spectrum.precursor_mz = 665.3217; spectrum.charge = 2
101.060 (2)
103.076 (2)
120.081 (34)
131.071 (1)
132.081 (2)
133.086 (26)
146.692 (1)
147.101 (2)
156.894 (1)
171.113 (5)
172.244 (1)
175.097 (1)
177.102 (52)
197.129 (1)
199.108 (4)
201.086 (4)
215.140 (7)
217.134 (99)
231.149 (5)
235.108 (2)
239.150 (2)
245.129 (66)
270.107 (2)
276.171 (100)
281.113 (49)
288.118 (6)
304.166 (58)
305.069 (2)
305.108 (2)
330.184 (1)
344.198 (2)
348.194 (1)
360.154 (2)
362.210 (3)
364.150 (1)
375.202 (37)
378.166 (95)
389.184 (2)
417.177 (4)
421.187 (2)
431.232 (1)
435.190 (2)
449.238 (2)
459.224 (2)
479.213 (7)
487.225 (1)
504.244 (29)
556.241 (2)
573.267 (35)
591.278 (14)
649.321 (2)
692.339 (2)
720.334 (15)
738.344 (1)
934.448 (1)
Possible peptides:
1) [Carbamidomethyl]-FVAESFLTPFD, 0.75
2) anything else, 0.25
Fragment matches:
ion	m/z
immonium F	120.081
VA internal	171.113
a1	177.102
LT-H2O internal	197.129
TP internal	199.108
AE internal	201.086
LT internal	215.140
PF-CO internal	217.134
SF internal	235.108
PF internal	245.129
AES-H2O internal	270.107
a2	276.171
y2	281.113
AES internal	288.118
b2	304.166
SFL-H2O internal	330.184
FLT-H2O internal	344.198
SFL internal	348.194
y3-H2O	360.154
FLT internal	362.210
ESF internal	364.150
b3	375.202
y3	378.166
AESF internal	435.190
SFLT internal	449.238
y4	479.213
b4	504.244
b5-H2O	573.267
b5	591.278
b6-H2O	720.334
b6	738.344

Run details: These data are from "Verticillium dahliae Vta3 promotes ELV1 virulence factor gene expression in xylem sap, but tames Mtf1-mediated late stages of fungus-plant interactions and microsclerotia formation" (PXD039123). Sample origin: Verticillium dahliae JR2. Experimental condition: strain: JR2; material: mycelium; medium: potato dextrose medium; time: 5 days growth; extract: GFP-Trap pull-down eluate. Proteolytic enzyme: trypsin. For these measurements the instrument was Q Exactive HF. Fragment m/z values are singly charged equivalents where a charge could be assigned, and as recorded otherwise.